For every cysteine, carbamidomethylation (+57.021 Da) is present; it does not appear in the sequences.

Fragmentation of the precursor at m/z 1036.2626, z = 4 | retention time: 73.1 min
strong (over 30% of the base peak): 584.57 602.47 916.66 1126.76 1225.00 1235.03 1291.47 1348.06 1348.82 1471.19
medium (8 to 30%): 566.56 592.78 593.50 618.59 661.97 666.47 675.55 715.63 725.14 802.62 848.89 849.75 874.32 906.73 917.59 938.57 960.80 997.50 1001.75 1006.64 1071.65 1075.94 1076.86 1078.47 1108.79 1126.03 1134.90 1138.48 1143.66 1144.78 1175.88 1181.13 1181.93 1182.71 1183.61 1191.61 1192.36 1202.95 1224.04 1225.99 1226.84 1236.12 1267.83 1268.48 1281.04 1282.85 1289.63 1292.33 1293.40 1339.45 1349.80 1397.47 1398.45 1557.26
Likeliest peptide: NNNEKDMALTAFVLISLQEAKDICEEQVNSLPGSITK with a sodium ion in place of a proton (+21.982 Da); the site is not settled (90%)
Source protein: Complement C3 (C3, P01024) | Location: 1135-1171 | Taxon: Homo sapiens | Measured neutral mass: 4141.021 Da
Peak assignments:
566.56  b10(2+)
602.47  y6
675.55  b12(2+)
715.63  y7
725.14  b13(2+)
802.62  y8
906.73  y16(2+)
916.66  y9
1134.90  y20(2+)
1235.03  b22(2+) or y22(2+)
1291.47  y23(2+) or b23(2+)
1348.06  y24(2+)
1397.47  y25(2+)
1471.19  y26(2+)
1557.26  y28(2+)

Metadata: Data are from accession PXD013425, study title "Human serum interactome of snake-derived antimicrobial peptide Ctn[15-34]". Organism: Homo sapiens. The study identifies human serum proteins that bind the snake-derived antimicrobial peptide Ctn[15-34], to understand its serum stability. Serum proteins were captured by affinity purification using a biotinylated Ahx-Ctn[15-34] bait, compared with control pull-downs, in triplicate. The enzyme used for digestion was trypsin. Peptides were fragmented with CID and the spectra were recorded on LTQ Orbitrap Velos. Fragments were measured at unit resolution, so match them within 0.5 m/z.